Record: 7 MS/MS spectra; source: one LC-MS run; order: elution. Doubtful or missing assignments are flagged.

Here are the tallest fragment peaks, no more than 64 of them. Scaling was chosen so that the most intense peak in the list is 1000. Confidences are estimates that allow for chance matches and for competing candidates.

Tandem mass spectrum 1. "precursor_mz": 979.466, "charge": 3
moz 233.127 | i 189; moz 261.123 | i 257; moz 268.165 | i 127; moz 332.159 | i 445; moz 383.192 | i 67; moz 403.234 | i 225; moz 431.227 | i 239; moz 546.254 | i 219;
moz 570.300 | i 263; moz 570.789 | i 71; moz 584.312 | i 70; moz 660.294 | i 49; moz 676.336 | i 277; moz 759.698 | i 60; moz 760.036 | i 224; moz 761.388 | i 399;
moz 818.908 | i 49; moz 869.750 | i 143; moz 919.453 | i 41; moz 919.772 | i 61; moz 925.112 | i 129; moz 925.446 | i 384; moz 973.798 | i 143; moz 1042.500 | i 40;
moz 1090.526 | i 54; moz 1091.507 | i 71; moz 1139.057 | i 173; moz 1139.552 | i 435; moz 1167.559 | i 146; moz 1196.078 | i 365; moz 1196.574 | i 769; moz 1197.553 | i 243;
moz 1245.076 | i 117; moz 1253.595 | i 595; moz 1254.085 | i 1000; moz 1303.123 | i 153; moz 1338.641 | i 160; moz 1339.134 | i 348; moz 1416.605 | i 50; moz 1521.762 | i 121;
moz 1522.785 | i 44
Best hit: YPAVN(deam)GGPPSQTMNGLPDTSGPGRPPQSR (prob. 0.90)
Ions assigned: a2 = 233.127, b2 = 261.123, internal PAV = 268.165, b3 = 332.159, internal PAVN(deam) = 383.192, a4 = 403.234, b4 = 431.227, b5 = 546.254, y11++ = 570.300, y5 = 584.312, b7 = 660.294, y13++ = 676.336, y15++ = 761.388, y28+++ = 925.112, y18-H2O++ = 925.446, prec-NH3+++ = 973.798, y21++ = 1090.526, y22++ = 1139.057, y22++ iso1 = 1139.552, y23++ = 1167.559, y24++ = 1196.078, y24++ iso1 = 1196.574, y25-NH3++ = 1245.076, y25++ = 1253.595, y26++ = 1303.123, y27++ = 1338.641, y27++ iso1 = 1339.134, y15 = 1521.762

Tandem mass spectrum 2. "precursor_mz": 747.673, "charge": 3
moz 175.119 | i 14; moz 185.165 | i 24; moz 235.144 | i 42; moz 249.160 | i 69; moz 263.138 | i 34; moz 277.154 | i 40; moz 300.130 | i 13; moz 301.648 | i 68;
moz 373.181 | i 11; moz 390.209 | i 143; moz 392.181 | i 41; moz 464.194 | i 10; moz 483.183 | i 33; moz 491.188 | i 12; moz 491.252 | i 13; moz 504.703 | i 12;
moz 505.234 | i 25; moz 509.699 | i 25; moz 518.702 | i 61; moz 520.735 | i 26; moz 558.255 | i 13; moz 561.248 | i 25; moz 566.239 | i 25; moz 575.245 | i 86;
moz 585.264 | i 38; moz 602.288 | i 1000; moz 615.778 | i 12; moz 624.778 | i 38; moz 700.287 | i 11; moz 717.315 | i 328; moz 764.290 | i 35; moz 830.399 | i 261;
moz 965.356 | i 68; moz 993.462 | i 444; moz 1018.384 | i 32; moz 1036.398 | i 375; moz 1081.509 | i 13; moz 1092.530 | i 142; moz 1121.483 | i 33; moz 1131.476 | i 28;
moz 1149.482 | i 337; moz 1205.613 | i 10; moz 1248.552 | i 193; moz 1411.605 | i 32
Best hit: KDSC(cam)TGDSGGALVYLDPDTNR (prob. 0.75)
Ions assigned: y1 = 175.119, internal VY-CO = 235.144, internal YL-CO = 249.160, internal VY = 263.138, internal YL = 277.154, y5++ = 301.648, y3-NH3 = 373.181, y3 = 390.209, internal YLD = 392.181, b10++ = 483.183, b4 = 491.188, internal VYLD = 491.252, y4 = 505.234, b11-H2O++ = 509.699, b11++ = 518.702, b12-H2O++ = 566.239, b12++ = 575.245, y5-NH3 = 585.264, y5 = 602.288, b13-H2O++ = 615.778, b13++ = 624.778, y6-NH3 = 700.287, y6 = 717.315, b7 = 764.290, y7 = 830.399, b10 = 965.356, y8 = 993.462, b11-H2O = 1018.384, b11 = 1036.398, y9 = 1092.530, a12 = 1121.483, b12-H2O = 1131.476, b12 = 1149.482, y10 = 1205.613, b13 = 1248.552, b14 = 1411.605

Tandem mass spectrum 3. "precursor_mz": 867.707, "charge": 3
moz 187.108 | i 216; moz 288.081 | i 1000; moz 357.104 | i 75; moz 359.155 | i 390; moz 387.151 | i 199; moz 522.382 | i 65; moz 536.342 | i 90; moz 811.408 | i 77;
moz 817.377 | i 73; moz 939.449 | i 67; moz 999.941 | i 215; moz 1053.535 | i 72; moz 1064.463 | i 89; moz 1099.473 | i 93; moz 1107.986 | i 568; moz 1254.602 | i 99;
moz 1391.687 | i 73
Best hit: N(deam)GDVSESYDNQHDSLQC(cam)DYLLK (prob. 0.90)
Ions assigned: internal VS = 187.108, b3 = 288.081, a4 = 359.155, b4 = 387.151, y4 = 536.342, y6 = 811.408, y13++ = 817.377, y7 = 939.449, y16++ = 999.941, y17++ = 1064.463, y18-NH3++ = 1099.473, y18++ = 1107.986, y10 = 1254.602, y11 = 1391.687

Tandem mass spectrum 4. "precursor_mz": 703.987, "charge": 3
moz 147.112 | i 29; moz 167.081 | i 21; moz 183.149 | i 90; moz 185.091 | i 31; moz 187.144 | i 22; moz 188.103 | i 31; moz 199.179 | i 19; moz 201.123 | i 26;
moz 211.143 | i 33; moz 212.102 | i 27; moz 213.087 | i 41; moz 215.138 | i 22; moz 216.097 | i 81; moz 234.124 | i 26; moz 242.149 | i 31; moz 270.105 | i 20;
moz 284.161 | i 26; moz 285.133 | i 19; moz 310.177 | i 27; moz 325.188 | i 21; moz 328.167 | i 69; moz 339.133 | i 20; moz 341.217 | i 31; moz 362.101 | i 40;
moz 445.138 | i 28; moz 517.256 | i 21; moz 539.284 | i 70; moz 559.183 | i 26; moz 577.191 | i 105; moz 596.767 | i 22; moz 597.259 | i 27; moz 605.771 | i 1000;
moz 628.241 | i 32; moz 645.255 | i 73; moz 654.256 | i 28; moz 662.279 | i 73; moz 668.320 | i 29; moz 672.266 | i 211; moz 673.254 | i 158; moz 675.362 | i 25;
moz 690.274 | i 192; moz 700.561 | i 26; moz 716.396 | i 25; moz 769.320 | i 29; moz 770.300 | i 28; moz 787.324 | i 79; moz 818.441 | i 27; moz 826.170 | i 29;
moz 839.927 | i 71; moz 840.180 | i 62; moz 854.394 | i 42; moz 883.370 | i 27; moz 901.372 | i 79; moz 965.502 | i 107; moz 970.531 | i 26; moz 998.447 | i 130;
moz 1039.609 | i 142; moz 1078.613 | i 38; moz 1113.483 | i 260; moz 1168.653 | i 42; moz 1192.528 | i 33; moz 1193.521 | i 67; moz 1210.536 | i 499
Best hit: NTMDDLPIPN(deam)GSWETQYK (prob. 0.90)
Ions assigned: y1 = 147.112, internal LP-CO = 183.149, internal PN(deam)-CO = 185.091, a2 = 188.103, internal LP = 211.143, internal PN(deam) = 213.087, b2 = 216.097, y2 = 310.177, internal MDD = 362.101, b4-NH3 = 445.138, y4 = 539.284, b5-H2O = 559.183, b5 = 577.191, y10-H2O++ = 596.767, y10-NH3++ = 597.259, y10++ = 605.771, a6 = 662.279, y5 = 668.320, b6-H2O = 672.266, b6-NH3 = 673.254, b6 = 690.274, b7-H2O = 769.320, b7-NH3 = 770.300, b7 = 787.324, y6 = 854.394, y8 = 998.447, y9 = 1113.483, y10-H2O = 1192.528, y10 = 1210.536

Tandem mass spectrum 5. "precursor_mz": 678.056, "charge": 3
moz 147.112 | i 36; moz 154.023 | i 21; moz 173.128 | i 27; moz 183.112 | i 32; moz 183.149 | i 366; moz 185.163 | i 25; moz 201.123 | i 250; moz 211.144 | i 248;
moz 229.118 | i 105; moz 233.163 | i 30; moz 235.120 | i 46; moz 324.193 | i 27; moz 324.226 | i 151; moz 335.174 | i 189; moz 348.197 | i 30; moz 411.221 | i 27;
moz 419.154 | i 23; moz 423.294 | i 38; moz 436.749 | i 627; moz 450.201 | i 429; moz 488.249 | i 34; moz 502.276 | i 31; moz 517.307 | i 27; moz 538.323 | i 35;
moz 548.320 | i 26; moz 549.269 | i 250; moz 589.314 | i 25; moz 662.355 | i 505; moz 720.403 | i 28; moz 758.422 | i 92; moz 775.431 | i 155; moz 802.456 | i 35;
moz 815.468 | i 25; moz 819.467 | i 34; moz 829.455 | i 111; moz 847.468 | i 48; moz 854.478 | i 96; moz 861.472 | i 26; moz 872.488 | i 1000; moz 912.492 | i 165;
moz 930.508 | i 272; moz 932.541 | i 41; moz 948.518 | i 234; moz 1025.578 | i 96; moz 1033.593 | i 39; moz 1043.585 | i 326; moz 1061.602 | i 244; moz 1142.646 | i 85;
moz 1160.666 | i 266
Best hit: EVLSPHLATLVPILVN(deam)GMK (prob. 0.99)
Ions assigned: y1 = 147.112, internal PI-CO = 183.149, a2 = 201.123, internal PI = 211.144, b2 = 229.118, internal PH = 235.120, b3-H2O = 324.193, internal PIL = 324.226, y3 = 335.174, b4-H2O = 411.221, internal LVPI = 423.294, y8++ = 436.749, y4 = 450.201, internal PILVN(deam) = 538.323, y5 = 549.269, y6 = 662.355, b7-H2O = 758.422, y7 = 775.431, y15++ = 802.456, a8 = 819.467, b8-H2O = 829.455, b8 = 847.468, y8 = 872.488, b9-H2O = 930.508, b9 = 948.518, b10-H2O = 1043.585, b10 = 1061.602, b11-H2O = 1142.646, b11 = 1160.666

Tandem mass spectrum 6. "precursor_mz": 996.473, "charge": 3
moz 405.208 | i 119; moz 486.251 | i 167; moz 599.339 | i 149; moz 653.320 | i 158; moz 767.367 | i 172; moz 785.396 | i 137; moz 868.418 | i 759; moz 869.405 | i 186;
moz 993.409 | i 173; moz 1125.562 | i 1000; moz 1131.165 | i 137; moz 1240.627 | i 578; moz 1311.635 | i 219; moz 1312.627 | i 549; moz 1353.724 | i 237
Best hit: SGIDLLGEDTEEQSSLWGSITNTFGGGSK isolated at M+2 (prob. 0.90)
Ions assigned: y5 = 405.208, b5 = 486.251, b6 = 599.339, y7 = 653.320, y8 = 767.367, b8 = 785.396, y9 = 868.418, y12 = 1125.562, y13 = 1311.635, y13 iso1 = 1312.627

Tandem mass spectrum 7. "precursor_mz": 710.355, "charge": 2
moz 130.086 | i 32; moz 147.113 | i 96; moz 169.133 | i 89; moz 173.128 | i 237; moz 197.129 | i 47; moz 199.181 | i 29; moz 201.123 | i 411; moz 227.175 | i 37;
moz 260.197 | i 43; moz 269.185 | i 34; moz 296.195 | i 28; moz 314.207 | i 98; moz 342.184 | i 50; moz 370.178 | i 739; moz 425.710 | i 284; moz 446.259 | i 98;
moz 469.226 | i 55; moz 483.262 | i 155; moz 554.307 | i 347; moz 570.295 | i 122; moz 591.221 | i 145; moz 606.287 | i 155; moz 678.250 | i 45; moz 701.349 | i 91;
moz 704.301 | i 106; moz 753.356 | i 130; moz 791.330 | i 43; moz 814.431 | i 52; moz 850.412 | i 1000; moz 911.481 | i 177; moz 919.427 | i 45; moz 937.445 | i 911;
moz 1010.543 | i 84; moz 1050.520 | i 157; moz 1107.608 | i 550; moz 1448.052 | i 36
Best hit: C(pyrocam)LLLSPFC(cam)GEIK (prob. 0.70)
Ions assigned: y1-NH3 = 130.086, y1 = 147.113, internal LS-CO = 173.128, internal LL-CO = 199.181, internal LS = 201.123, internal LL = 227.175, y2 = 260.197, internal LLS-H2O = 296.195, internal LLS = 314.207, a3 = 342.184, b3 = 370.178, y7++ = 425.710, y4 = 446.259, y8++ = 469.226, b4 = 483.262, b5 = 570.295, internal PFC(cam)GE = 591.221, y5 = 606.287, prec-H2O++ = 701.349, internal PFC(cam)GEI = 704.301, y6 = 753.356, y7 = 850.412, y8-H2O = 919.427, y8 = 937.445, y9 = 1050.520

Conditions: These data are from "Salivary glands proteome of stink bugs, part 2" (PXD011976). Sample origin: Nezara viridula. Sample details: material: salivary glands; sex and stage: mature female; extract: soluble protein extract, trypsin digest. The peptides come from proteins digested with trypsin. Run on Q Exactive Plus.